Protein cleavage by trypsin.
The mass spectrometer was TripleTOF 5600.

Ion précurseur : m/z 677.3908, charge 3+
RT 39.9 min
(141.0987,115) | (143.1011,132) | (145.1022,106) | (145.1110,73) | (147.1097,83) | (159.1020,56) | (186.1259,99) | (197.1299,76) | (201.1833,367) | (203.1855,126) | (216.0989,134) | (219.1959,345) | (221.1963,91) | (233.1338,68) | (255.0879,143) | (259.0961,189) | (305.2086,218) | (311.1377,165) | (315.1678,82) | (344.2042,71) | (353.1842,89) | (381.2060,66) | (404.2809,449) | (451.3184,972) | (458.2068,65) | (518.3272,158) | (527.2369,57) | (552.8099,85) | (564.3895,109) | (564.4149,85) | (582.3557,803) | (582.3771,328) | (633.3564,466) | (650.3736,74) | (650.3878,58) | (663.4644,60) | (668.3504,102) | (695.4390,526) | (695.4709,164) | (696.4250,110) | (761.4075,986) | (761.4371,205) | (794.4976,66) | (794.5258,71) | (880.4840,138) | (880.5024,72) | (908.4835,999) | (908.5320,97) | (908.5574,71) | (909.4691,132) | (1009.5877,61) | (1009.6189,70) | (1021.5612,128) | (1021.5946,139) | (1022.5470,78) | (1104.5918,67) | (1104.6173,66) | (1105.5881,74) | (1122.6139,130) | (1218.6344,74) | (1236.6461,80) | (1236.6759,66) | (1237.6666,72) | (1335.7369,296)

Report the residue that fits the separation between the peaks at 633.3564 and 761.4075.
The spacing of 128.0511 matches glutamine (Q), whose residue mass is 128.0586.

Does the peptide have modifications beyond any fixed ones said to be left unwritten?
Yes, it has an iTRAQ 8-plex tag on the N-terminus and an iTRAQ 8-plex tag on K12.

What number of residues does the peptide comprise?
The peptide has 12 residues.

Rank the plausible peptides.
(+304.21)-VNDQFLTNVLMK(+304.21), very strong, 99%

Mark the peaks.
{"216.0989": "internal-TN", "315.1678": "internal-TNV", "404.2809": "b1", "451.3184": "y1", "518.3272": "b2", "582.3557": "y2", "633.3564": "b3", "695.4390": "y3", "761.4075": "b4", "794.4976": "y4", "880.4840": "a5", "908.4835": "b5", "908.5574": "y5", "1009.5877": "y6", "1021.5612": "b6", "1104.5918": "b7-H2O", "1105.5881": "b7-NH3", "1122.6139": "b7", "1218.6344": "b8-H2O", "1236.6461": "b8", "1335.7369": "b9"}

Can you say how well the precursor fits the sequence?
Calculated m/z: 677.3903; error: +0.7 ppm.

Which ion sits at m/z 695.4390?
At m/z 695.4390 the ion is y3, which denotes the last 3 residues (LMK), charge 1+.

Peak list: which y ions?
y1, y2, y3, y4, y5 and y6.

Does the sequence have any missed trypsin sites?
No site was missed.